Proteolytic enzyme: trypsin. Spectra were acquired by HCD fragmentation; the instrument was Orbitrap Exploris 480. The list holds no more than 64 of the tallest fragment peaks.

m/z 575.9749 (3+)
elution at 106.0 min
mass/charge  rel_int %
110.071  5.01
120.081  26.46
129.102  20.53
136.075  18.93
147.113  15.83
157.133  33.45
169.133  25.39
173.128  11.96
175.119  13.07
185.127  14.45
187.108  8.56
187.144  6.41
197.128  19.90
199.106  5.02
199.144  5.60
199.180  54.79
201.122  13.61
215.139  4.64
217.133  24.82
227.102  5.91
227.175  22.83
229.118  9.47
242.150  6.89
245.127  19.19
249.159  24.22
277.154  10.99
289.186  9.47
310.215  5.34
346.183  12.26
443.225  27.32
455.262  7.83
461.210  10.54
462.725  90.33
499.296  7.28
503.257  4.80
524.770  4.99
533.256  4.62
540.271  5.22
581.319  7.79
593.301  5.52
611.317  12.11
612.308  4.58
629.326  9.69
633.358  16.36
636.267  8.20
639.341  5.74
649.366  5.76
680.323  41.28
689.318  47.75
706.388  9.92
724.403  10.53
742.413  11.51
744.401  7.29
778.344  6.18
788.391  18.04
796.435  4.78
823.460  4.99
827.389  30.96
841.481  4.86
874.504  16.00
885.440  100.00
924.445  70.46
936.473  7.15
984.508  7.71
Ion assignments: a2 (157.133); y1 (175.119); b2 (185.127); b3 (242.150); internal IVP (310.215); y3 (346.183); y8^2+ (443.225); b6 (455.262); y4 (461.210); internal PVLDD (540.271); b8-18 (611.317); b8 (629.326); y6 (689.318); b9-18 (724.403); b9 (742.413); y7 (788.391); b10-18 (823.460); b10 (841.481); y8 (885.440); y9 (984.508)
Plausible peptides:
* AIGGGVSSIVPVLDDNGR [99%]
Theoretical neutral mass: 1724.9057 Da
Error: -1.6 ppm
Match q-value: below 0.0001
Stretches of unproven order: A1-I2, G4-V6, L13-D14, N16-G17
Another precursor seems to contribute: LLPFFEDAAK (2+, m/z 575.81): y1 (147.113); b2 (227.175); y3 (289.186); y5 (533.256); y6 (680.323); y7 (827.389); y8 (924.445)